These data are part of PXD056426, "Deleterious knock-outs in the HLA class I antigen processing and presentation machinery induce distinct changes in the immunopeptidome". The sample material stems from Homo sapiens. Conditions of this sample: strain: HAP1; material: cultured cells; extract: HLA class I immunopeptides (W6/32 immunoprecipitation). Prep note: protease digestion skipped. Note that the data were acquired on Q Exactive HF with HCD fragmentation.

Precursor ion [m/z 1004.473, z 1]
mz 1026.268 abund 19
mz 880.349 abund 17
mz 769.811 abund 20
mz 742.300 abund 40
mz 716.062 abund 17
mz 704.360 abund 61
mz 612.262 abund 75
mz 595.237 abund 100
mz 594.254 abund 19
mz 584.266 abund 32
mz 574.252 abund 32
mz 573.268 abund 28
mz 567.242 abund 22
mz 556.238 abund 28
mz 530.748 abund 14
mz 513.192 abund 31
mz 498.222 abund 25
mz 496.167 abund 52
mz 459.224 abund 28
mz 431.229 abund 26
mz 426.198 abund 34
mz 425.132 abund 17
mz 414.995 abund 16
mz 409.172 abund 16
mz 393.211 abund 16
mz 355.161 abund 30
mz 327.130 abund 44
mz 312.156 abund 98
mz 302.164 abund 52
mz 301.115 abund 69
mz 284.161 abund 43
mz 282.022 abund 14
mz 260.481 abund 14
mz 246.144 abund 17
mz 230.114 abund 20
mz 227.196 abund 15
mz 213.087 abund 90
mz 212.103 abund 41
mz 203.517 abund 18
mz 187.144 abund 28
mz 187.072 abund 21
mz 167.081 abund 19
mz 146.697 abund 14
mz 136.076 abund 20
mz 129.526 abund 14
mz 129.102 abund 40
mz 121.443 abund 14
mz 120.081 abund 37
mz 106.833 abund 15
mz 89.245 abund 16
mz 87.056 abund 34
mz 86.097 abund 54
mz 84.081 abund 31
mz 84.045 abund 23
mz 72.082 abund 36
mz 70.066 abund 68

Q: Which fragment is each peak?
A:
595.24 → b6-NH3
312.16 → int PDV
612.26 → b6
301.12 → b3
70.07 → P immonium
704.36 → y6
86.10 → L/I immonium
496.17 → b5-NH3
327.13 → int NPD
742.30 → b7-NH3
120.08 → F immonium
72.08 → V immonium
426.20 → int NPDV
87.06 → N immonium
584.27 → a6
513.19 → b5
459.22 → int PDVF
573.27 → int PDVFN
84.05 → E-H2O immonium
187.07 → b2
594.25 → b6-H2O
246.14 → y2
393.21 → y3

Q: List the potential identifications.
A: GENPDVFNL
Confidence in the match: high

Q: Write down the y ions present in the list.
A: y2, y3 and y6.

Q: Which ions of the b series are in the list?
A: b2, b3, b5 and b6.

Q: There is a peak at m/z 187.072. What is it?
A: Peak m/z 187.072 -> b2: the first 2 residues (GE), charge 1+.

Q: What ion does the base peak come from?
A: m/z 595.237 is due to b6-NH3, that is, the first 6 residues (GENPDV), charge 1+ after loss of ammonia.